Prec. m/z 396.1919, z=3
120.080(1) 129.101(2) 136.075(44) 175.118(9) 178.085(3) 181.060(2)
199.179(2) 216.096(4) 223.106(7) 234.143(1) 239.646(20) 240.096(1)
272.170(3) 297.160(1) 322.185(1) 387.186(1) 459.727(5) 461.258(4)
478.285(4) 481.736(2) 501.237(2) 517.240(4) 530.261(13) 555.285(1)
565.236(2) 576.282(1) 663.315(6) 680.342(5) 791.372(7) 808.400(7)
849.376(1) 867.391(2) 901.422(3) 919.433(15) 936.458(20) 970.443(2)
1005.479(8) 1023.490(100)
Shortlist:
- YSQQSDFRR (very high, 99%)
Mods: none; Formula: C50H75N17O17; Calculated monoisotopic mass: 1185.5527 Da; Observed mass: 1185.554 Da; Order not shown by the fragments: F7-R8
Fragment ions:
- 120.08: Imm-F
- 136.08: Imm-Y
- 175.12: y1
- 216.10: int SQ
- 223.11: a2
- 239.65: y3 2+
- 297.16: y4 2+
- 459.73: y7-H2O 2+
- 461.26: y3-NH3
- 478.29: y3
- 576.28: y4-NH3
- 663.32: y5-NH3
- 680.34: y5
- 791.37: y6-NH3
- 808.40: y6
- 919.43: y7-NH3
- 936.46: y7
- 1005.48: y8-H2O
- 1023.49: y8

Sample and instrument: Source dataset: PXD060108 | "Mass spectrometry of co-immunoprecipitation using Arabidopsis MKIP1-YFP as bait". The sample analysed here came from Arabidopsis thaliana. Conditions of this sample: strain: Col-0; extract: anti-YFP co-immunoprecipitate. Proteins were cut into peptides with trypsin. Instrument | Q Exactive. Where isotope peaks gave a fragment's charge, it was converted to its singly charged m/z.